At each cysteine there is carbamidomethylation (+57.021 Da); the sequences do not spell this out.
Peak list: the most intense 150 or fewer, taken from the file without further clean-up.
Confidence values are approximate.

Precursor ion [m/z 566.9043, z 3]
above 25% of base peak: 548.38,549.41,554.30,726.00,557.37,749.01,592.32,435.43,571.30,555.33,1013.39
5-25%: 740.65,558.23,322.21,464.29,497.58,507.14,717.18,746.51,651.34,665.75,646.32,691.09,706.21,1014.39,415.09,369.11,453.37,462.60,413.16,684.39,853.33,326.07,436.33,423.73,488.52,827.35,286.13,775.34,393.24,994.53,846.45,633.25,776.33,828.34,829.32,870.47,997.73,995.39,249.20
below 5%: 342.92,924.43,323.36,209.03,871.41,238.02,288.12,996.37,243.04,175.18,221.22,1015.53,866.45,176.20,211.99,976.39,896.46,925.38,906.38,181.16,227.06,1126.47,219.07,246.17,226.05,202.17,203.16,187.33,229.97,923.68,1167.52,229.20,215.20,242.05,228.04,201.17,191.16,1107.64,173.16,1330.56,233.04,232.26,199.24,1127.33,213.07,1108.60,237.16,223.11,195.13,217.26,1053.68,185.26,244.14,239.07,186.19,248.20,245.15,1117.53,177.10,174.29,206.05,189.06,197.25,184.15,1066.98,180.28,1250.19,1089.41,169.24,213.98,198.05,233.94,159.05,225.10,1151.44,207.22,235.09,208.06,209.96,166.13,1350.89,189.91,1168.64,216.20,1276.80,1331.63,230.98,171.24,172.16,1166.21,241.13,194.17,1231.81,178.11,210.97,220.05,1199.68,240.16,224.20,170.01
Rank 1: AMDSDWFAENYMGR(+6.02)
Certainty: 0.99
Molecular formula: C67[13C]6H101N19O24S2; Monoisotopic mass: 1697.6910 Da; Error: +0.1 ppm; Explained intensity: 17%; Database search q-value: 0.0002; Taxon: Homo sapiens; Observed mass: 1697.691 Da; Residues whose order the peaks leave open: A1-M2, D3-W6, N10-Y11
Fragment assignments: 175.18 [a(2)+], 181.16 [y(1)+], 221.22 [y(2)-NH3+], 238.02 [y(2)+], 369.11 [y(3)+], 423.73 [y(7)++], 462.60 [b(8)++], 497.58 [y(8)++], 646.32 [y(5)+], 665.75 [b(11)++], 706.21 [b(6)+], 749.01 [y(12)++], 775.34 [y(6)+], 846.45 [y(7)+], 853.33 [b(7)+], 906.38 [b(8)-H2O+], 924.43 [b(8)+], 925.38 [b(8)+ M+1], 976.39 [y(8)-NH3+]

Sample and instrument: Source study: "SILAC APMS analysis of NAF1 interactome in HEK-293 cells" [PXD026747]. Biological source: Homo sapiens. Conditions of this sample: strain: Flp-In T-REx 293; material: cells; time: 3 h induction. Peptides were produced with trypsin as the protease. Mass spectrometer used: LTQ Orbitrap Elite. Low-resolution MS/MS; allow 0.5 m/z on fragment masses.